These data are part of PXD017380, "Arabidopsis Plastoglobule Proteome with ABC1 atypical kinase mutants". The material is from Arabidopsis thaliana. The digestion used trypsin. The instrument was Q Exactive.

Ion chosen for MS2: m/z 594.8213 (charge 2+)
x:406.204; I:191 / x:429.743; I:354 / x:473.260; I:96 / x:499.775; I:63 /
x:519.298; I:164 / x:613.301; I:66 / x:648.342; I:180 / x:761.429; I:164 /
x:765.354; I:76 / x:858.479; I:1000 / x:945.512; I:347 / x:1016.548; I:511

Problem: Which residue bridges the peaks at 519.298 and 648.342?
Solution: Measured gap 129.044 versus residue mass 129.043: a match to glutamate (E).

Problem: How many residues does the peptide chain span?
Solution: The peptide has 11 residues.

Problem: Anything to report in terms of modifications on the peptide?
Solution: Reportable modification: yes; carbamidomethylation on C9.

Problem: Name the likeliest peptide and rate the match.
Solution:
1) TAASPLEIC(+57.02)VK (0.99)

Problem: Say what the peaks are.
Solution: y7++ = 429.743, y8++ = 473.260, y9-H2O++ = 499.775, y4 = 519.298, internal-PLEIC(+57.02) = 613.301, y5 = 648.342, y6 = 761.429, y7 = 858.479, y8 = 945.512, y9 = 1016.548

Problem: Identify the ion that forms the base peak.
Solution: At m/z 858.479 the ion is y7, which denotes the last 7 residues (PLEICVK), charge 1+.

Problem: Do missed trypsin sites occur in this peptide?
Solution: Zero missed sites.

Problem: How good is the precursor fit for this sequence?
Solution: Using the theoretical m/z of 594.8183, one obtains an error of +5.1 ppm.